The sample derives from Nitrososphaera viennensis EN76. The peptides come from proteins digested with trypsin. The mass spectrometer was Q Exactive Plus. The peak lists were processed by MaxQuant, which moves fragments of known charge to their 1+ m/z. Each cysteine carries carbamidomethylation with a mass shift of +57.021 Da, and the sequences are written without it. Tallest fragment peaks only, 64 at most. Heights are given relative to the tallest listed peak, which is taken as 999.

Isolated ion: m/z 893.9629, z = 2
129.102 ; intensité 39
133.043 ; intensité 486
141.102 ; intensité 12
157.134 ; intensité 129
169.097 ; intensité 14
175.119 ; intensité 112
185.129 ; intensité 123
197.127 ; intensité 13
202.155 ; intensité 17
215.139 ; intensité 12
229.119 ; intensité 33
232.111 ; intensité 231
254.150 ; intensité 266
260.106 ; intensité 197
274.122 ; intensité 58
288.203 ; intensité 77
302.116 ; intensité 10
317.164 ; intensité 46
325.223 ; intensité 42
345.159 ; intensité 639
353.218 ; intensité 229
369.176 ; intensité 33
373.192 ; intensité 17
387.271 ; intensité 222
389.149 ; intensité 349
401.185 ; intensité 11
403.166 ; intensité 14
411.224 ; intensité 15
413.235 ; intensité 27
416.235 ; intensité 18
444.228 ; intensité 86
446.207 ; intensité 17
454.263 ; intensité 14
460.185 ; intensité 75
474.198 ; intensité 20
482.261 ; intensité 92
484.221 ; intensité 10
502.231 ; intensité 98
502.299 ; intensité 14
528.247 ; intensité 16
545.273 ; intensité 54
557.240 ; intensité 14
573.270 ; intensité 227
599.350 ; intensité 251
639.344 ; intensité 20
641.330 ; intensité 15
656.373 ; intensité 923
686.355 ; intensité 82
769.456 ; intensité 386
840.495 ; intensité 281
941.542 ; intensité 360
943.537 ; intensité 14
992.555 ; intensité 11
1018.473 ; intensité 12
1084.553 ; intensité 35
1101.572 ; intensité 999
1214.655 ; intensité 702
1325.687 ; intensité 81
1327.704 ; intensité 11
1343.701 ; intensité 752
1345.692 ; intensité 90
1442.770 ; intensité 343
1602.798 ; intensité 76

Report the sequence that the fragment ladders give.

Neutral mass 1785.911 Da (precursor m/z 893.9629, 2+).

y ladder as read from the C-terminus, with water plus a proton (19.018) as the base:
y1 175.119: +156.101 = R
y2 288.203: +113.084 = L/I
y3 387.271: +99.068 = V
y4 502.299: +115.028 = D
y5 599.350: +97.051 = P
y6 656.373: +57.023 = G
y7 769.456: +113.083 = L/I
y8 840.495: +71.039 = A
y9 941.542: +101.047 = T
y10 1101.572: +160.030 = C(+57.02)
y11 1214.655: +113.083 = L/I
y12 1343.701: +129.046 = E
y13 1442.770: +99.069 = V
y14 1602.798: +160.028 = C(+57.02)
Last y ion to whole peptide (MH+): 184.12 = a gap, perhaps A + L/I

Start at 1.007 (a proton) and follow the b series from the N-terminus:
b2 185.129: +184.122 = a gap, perhaps A + L/I
b3 345.159: +160.030 = C(+57.02)
b4 444.228: +99.069 = V
b5 573.270: +129.042 = E
b6 686.355: +113.085 = L/I
b(n) 1018.473: +332.118 = a stretch that the mass alone does not identify

The steps fix [184.122]CVELCTALGPDVLR, where a mass stands for residues that they leave open. L = Leu or Ile.

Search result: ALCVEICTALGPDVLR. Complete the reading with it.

AL weighs 184.121, for the gap of 184.122.
Total: 1785.912 Da calculated, 1785.911 Da from the precursor.

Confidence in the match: 0.99
Peaks accounted for: y(1) at 175.119 | y(2) at 288.203 | y(3) at 387.271 | y(4) at 502.299 | y(5) at 599.350 | y(6) at 656.373 | y(7) at 769.456 | y(8) at 840.495 | y(9) at 941.542 | y(10) at 1101.572 | y(11) at 1214.655 | y(12) at 1343.701 | y(13) at 1442.770 | y(14) at 1602.798 | b(2) at 185.129 | b(3) at 345.159 | b(4) at 444.228 | b(5) at 573.270 | b(6) at 686.355 | b(9) at 1018.473 | y(6)-17 at 639.344 | y(10)-17 at 1084.553 | y(12)-18 at 1325.687 | a(2) at 157.134 | a(3) at 317.164 | a(4) at 416.235 | a(5) at 545.273 | VE internal at 229.119 | CV-28 internal at 232.111 | CV internal at 260.106 | LC internal at 274.122 | GPDV internal at 369.176 | LCV internal at 373.192 | CVE internal at 389.149 | EIC internal at 403.166 | ICTA internal at 446.207 | LCVE internal at 502.231 | imm C(cam) at 133.043